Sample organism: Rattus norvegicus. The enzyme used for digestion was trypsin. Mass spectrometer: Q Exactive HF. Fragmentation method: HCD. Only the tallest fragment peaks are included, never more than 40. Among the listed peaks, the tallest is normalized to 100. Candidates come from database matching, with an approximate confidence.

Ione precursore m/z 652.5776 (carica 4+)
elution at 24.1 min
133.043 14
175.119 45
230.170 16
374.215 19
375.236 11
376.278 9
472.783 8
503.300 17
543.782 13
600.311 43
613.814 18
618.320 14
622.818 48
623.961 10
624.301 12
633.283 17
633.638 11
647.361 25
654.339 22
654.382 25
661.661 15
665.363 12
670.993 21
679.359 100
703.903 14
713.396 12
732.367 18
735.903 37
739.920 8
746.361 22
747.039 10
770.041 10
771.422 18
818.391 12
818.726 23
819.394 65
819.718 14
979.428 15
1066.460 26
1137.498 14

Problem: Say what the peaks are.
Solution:
ion	m/z
y1	175.119
y3	375.236
y5	618.320
y6	732.367
y7	819.394
y8	979.428
y9	1066.460
y10	1137.498
b7^2	543.782
b9^2	622.818
b10^2	679.359
b11^2	735.903
b12^2	771.422
y5-H2O	600.311
b9-H2O^2	613.814
imm(C(cam))	133.043
whole tag	230.170

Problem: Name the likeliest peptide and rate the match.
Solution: [TMT6plex]-M[Oxidation]VRPNQDGTLIASC[Carbamidomethyl]SNDQTVR
Estimated confidence: almost certain, 99%